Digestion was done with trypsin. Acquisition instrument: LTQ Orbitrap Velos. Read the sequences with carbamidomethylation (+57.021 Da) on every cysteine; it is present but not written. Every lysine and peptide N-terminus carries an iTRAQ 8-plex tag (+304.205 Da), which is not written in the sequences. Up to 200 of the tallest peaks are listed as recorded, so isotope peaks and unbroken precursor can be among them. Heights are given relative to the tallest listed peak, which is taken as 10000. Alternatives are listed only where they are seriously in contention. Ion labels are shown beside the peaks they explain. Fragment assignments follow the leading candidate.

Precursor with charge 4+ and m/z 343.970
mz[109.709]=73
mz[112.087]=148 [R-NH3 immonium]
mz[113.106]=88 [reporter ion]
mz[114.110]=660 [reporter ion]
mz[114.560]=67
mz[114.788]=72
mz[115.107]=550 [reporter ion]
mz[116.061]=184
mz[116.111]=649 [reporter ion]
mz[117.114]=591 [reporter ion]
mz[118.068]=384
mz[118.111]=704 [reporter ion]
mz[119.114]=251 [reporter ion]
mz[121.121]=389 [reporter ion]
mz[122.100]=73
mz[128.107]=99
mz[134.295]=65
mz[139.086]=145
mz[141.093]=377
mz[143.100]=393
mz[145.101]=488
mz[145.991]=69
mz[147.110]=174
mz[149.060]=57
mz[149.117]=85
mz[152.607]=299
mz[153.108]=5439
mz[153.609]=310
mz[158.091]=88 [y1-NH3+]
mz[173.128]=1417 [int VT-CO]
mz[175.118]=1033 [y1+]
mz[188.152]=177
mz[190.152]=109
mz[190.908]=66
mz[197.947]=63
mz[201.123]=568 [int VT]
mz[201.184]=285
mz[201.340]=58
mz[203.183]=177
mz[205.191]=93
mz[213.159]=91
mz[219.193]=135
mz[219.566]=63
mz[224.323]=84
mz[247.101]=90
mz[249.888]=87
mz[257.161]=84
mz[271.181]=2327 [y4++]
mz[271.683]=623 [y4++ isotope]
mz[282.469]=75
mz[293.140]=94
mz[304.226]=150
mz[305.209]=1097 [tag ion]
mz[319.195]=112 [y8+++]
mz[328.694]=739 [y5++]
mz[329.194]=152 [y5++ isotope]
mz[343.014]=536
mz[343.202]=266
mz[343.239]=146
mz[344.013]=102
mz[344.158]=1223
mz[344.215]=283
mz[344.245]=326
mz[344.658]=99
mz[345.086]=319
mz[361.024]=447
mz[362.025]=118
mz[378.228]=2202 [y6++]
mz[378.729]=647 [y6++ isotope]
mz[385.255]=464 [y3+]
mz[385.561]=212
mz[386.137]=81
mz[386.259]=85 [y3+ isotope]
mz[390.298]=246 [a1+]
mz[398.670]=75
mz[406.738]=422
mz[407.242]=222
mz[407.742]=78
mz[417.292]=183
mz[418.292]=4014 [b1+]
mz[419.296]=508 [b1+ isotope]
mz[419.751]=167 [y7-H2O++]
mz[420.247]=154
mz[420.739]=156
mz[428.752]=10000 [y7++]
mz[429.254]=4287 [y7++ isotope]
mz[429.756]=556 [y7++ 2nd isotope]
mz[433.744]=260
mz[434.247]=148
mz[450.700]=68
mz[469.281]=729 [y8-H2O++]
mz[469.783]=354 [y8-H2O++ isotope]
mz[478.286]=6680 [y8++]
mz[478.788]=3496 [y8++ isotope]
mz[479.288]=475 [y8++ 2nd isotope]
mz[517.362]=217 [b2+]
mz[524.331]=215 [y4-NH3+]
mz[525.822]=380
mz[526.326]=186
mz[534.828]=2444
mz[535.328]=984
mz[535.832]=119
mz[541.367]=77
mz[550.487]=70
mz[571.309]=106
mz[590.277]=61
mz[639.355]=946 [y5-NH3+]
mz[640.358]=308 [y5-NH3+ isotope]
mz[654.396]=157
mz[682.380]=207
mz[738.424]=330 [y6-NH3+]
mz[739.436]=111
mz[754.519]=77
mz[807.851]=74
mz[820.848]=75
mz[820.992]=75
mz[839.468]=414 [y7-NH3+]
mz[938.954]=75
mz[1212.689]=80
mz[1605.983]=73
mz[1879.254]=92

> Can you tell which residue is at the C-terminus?
R, that is, arginine.

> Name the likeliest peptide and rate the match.
  LVTVDRPIR: 0.99

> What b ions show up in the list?
b1 and b2.

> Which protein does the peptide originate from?
Ferredoxin--nitrite reductase, chloroplastic (PTTT1_LOCUS13892, A0A8J9SIH4), residues 393 to 401.